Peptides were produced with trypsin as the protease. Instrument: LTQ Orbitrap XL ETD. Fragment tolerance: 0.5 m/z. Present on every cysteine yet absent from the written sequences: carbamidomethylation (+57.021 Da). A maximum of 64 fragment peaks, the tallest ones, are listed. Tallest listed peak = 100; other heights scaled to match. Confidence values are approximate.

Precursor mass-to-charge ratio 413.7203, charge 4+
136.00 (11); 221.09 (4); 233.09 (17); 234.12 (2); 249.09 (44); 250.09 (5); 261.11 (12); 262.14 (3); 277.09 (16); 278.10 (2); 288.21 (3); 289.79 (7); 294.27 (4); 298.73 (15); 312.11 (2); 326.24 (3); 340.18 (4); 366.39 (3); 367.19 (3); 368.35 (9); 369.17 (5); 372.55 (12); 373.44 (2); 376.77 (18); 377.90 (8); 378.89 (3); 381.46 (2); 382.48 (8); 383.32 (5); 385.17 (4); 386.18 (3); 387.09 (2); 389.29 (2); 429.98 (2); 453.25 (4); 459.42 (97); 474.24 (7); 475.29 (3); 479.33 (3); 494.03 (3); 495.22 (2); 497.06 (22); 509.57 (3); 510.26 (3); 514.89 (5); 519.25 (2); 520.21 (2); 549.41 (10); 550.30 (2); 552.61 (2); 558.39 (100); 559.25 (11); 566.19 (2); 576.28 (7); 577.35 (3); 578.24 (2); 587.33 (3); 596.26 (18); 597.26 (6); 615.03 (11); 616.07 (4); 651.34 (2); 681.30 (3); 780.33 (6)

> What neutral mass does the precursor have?
1650.852 Da, where the mass equals 4 times (m/z − 1.00728).

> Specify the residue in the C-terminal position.
It is lysine (K).

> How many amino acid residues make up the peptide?
The peptide is 14 residues long.

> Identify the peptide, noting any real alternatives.
YLFLPHDAVPNTHK
Match probability: 0.99
Other candidates: -

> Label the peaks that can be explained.
y3 (385.17) | y5 (596.26) | y5++ (298.73) | y10++ (558.39) | y10+++ (372.55) | y11++ (615.03) | y12+++ (459.42) | b2 (277.09) | y10-H2O++ (549.41) | a2 (249.09) | Y immonium (136.00) | y5 isotope (597.26)

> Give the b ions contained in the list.
b2.

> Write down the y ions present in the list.
y3, y5, y10, y11 and y12.

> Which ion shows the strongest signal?
That's y10++ at m/z 558.39, in other words the last 10 residues (PHDAVPNTHK), charge 2+.

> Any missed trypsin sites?
None were missed.